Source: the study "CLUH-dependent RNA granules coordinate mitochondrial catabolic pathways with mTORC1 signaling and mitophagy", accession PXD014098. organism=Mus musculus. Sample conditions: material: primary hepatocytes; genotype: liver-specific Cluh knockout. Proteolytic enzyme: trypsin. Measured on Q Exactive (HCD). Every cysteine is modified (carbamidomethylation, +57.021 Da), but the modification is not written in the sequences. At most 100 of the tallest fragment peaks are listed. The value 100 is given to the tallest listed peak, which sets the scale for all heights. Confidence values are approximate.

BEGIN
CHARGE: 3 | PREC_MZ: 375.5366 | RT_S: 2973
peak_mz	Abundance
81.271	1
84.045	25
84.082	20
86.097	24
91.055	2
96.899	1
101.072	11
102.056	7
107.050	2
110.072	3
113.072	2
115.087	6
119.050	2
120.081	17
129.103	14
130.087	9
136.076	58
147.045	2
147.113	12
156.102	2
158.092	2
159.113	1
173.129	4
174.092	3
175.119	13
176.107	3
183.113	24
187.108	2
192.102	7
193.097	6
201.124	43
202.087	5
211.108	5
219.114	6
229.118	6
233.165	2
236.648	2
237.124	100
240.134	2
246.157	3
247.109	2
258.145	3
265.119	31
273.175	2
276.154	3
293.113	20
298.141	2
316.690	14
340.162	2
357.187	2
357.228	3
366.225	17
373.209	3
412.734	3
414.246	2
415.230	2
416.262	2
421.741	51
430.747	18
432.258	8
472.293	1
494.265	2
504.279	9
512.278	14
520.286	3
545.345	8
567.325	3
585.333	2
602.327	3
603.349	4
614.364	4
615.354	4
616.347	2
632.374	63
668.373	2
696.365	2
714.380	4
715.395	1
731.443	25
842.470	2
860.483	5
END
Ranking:
1) TYEVSLREK, very high
Mass error: +0.6 ppm
Intensity explained: 80%
Backbone bonds with an ion: 8 of 8
Identified fragments: y1 147.113, y2 276.154, y3 432.258, y4 545.345, y4^2+ 273.175, y5 632.374, y5^2+ 316.690, y6 731.443, y6^2+ 366.225, y7 860.483, y7^2+ 430.747, y8^2+ 512.278, b2 265.119, y1-H2O 129.103, y1-NH3 130.087, y2-H2O 258.145, y3-H2O 414.246, y3-NH3 415.230, y5-H2O 614.364, y7-H2O 842.470, y7-H2O^2+ 421.741, b2-H2O 247.109, a2 237.124, int. VS-CO 159.113, int. SL-CO 173.129, int. SL-H2O 183.113, int. VS 187.108, int. SL 201.124, int. EV-H2O 211.108, int. EV 229.118, int. YE 293.113, int. SLR 357.228, immonium E-H2O 84.045, immonium K-NH3 84.082, immonium L/I 86.097, immonium E 102.056, immonium Y 136.076